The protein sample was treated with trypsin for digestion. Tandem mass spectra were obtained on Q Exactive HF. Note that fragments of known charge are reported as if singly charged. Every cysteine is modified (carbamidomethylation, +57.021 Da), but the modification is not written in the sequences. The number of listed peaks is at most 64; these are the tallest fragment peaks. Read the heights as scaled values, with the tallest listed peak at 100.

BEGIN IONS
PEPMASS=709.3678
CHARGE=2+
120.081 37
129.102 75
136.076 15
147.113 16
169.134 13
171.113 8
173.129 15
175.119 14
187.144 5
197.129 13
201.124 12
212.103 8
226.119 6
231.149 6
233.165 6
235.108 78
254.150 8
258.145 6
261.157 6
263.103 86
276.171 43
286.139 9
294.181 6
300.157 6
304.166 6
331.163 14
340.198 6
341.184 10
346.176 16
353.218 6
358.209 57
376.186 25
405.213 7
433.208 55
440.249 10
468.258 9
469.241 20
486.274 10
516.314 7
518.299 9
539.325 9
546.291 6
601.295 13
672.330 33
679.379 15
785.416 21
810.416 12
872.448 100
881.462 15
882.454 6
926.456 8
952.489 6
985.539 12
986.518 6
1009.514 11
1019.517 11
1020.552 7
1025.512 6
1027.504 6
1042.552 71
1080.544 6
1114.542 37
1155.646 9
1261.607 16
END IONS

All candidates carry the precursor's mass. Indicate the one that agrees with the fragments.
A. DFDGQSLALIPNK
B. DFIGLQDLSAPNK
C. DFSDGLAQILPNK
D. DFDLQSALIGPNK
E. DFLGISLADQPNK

E fits best. A count of matched b and y ions gives 5 for A, 11 for B, 5 for C, 5 for D and 15 for E.

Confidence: almost certain
Fragment matches: imm(F) = 120.081 | y(1)-H2O+ = 129.102 | y(1)+ = 147.113 | internal LG = 171.113 | internal IS-CO = 173.129 | internal IS = 201.124 | internal PN = 212.103 | internal QP = 226.119 | a(2)+ = 235.108 | internal GIS = 258.145 | y(2)+ = 261.157 | b(2)+ = 263.103 | internal LAD = 300.157 | y(3)-H2O+ = 340.198 | y(3)-NH3+ = 341.184 | y(3)+ = 358.209 | b(3)+ = 376.186 | a(4)+ = 405.213 | b(4)+ = 433.208 | y(4)-H2O+ = 468.258 | y(4)-NH3+ = 469.241 | y(4)+ = 486.274 | a(5)+ = 518.299 | b(5)+ = 546.291 | y(5)+ = 601.295 | y(6)+ = 672.330 | y(7)+ = 785.416 | y(8)+ = 872.448 | y(9)+ = 985.539 | y(10)+ = 1042.552 | y(11)+ = 1155.646